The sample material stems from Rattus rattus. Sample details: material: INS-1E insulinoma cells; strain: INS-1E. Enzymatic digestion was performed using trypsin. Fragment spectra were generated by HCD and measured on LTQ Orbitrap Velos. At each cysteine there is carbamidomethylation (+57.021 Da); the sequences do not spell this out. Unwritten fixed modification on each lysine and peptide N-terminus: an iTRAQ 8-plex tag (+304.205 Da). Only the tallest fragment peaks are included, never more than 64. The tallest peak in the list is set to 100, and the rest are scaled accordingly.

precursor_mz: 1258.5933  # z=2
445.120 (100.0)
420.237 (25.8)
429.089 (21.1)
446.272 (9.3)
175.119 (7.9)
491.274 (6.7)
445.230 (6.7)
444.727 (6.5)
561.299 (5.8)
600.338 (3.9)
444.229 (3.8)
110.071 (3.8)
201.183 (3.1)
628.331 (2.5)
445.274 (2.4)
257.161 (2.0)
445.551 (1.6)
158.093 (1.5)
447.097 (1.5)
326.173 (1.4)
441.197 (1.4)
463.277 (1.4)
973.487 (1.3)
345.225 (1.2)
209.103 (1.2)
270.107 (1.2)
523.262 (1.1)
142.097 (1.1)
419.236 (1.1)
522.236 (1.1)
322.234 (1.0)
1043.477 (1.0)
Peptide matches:
1) DAHENGDVGASGESPLDDTAVR | very likely
Mods: only the fixed ones; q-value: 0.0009; From protein: Golgi-associated PDZ and coiled-coil motif-containing protein (Gopc, A0A8I5ZTW6)
Annotation:
- 110.071: imm. H
- 158.093: y1-NH3
- 175.119: y1
- 257.161: y2-NH3
- 326.173: internal PLD
- 345.225: y3
- 420.237: b1
- 441.197: internal PLDD
- 446.272: y4
- 463.277: a2
- 491.274: b2
- 561.299: y5
- 600.338: a3
- 628.331: b3
- 973.487: y9
- 1043.477: b7